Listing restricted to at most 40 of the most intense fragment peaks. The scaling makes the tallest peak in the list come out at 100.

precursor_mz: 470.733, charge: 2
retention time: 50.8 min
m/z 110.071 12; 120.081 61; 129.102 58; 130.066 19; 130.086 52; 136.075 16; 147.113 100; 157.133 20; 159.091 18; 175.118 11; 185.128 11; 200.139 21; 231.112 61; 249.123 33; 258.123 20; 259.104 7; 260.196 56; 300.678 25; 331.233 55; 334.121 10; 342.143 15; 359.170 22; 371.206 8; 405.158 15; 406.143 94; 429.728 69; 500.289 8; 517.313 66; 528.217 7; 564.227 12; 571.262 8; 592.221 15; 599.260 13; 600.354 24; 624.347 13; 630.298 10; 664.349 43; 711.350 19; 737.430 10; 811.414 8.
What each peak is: 120.08 imm. F; 129.10 y1-H2O; 130.09 y1-NH3; 147.11 y1; 157.13 internal-AL-CO; 159.09 imm. W; 185.13 internal-AL; 249.12 a2; 258.12 internal-WA; 259.10 b2-H2O; 260.20 y2; 331.23 y3; 334.12 internal-M[Oxidation]W; 371.21 internal-WAL; 405.16 internal-M[Oxidation]WA; 406.14 b3-H2O; 500.29 y4-NH3; 517.31 y4; 592.22 b4-H2O; 664.35 y5; 811.41 y6
Best match: EFM[Oxidation]WALK
P(correct): 99%
Alternatives: none found
Mods: oxidation on M3; Formula: C45H65N9O11S; Bond coverage: 6 of 6; Neutral mass: 939.451 Da; Order taken from the database: none

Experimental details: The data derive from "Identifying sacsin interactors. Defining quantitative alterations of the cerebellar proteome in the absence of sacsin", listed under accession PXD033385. The study covers Homo sapiens and Mus musculus. Experimental condition: strain: C57BL/6; material: cerebellum; genotype: Sacs knockout; extract: whole tissue lysate (8 M urea); method: Orbitrap Exploris 480. Proteins were proteolysed with trypsin. The experiment used HCD for fragmentation.